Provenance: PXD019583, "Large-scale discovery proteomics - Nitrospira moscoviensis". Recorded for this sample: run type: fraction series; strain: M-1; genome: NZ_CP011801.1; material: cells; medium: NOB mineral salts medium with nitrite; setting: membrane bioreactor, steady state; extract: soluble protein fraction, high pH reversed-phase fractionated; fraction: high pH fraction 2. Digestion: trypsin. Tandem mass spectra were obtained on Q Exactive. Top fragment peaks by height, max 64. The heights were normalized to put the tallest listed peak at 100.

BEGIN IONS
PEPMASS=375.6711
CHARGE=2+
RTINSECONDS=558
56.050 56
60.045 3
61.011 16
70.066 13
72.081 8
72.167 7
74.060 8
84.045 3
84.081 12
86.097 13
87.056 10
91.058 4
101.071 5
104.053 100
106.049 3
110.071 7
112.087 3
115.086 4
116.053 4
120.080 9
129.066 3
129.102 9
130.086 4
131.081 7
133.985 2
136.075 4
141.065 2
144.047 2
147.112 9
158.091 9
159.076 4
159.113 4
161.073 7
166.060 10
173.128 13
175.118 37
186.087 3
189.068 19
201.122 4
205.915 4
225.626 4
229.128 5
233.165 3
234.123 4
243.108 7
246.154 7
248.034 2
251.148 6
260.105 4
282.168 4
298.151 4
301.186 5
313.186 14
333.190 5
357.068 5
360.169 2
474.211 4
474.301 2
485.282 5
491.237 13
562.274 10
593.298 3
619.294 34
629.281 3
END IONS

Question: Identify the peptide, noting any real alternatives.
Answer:
#1 MGANMAR (prob. 99%)

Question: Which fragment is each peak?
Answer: 104.053 imm. M | 175.118 y1 | 619.294 y6 | 189.068 b2 | 491.237 y4 | 87.056 imm. N | 562.274 y5 | 158.091 y1-NH3 | 246.154 y2 | 161.073 a2 | 243.108 GAN internal | 229.128 y2-NH3 | 101.071 GA-CO internal | 474.211 y4-NH3 | 260.105 b3 | 112.087 imm. R-NH3 | 186.087 AN internal | 129.066 GA internal | 360.169 y3-NH3

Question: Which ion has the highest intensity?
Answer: The peak at m/z 104.053 comes from imm. M, that is, the immonium ion of methionine.

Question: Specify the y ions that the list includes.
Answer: y1, y2, y4, y5 and y6.

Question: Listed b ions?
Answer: b2 and b3.

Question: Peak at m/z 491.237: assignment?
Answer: m/z 491.237 is y4: the last 4 residues (NMAR), charge 1+.